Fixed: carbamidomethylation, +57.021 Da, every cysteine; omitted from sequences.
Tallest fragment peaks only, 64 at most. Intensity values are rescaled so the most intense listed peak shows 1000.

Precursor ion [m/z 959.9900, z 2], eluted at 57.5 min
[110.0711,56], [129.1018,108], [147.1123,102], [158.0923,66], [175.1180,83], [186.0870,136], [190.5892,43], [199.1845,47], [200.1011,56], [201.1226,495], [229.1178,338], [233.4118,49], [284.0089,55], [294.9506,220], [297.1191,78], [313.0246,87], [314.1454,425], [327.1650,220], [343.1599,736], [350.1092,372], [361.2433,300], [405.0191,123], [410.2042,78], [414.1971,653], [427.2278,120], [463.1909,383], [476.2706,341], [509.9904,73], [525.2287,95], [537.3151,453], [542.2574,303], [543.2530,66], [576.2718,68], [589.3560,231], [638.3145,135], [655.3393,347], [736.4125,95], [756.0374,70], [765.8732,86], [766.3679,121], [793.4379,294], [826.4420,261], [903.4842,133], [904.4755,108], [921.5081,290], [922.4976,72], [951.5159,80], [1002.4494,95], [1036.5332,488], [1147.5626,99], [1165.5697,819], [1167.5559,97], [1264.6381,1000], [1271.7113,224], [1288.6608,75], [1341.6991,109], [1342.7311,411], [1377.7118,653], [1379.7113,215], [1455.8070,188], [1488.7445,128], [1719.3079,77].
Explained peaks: {"y1": 147.1123, "y3": 361.2433, "y4": 476.2706, "y5": 589.3560, "y7": 793.4379, "y8": 921.5081, "y9": 1036.5332, "y10": 1165.5697, "y11": 1264.6381, "y12": 1377.7118, "b2": 229.1178, "b3": 343.1599, "b4": 414.1971, "b5": 542.2574, "b6": 655.3393, "y1-H2O": 129.1018, "y8-H2O": 903.4842, "y8-NH3": 904.4755, "y10-H2O": 1147.5626, "y13-NH3": 1488.7445, "b5-NH3": 525.2287, "b6-NH3": 638.3145, "a2": 201.1226, "NA-CO internal": 158.0923, "NA internal": 186.0870, "AQ internal": 200.1011, "NAQ internal": 314.1454, "INAQ internal": 427.2278}
Plausible peptides:
#1 DINAQLVEDQGFLDTLK (99%)
Formula: C84H135N21O30
Calculated mass: 1917.9684 Da
Precursor mass error: -1.5 ppm
Backbone bonds with an ion: 13 of 16
Protein: AP-1 complex subunit beta-1 (AP1B1, Q10567)
Position in protein: 150-166
Taxon: Homo sapiens
Measured neutral mass: 1917.965 Da
Order not shown by the fragments: D1-I2, G11-F12, T15-L16

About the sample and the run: Species of origin: Homo sapiens. Peptides were fragmented with HCD.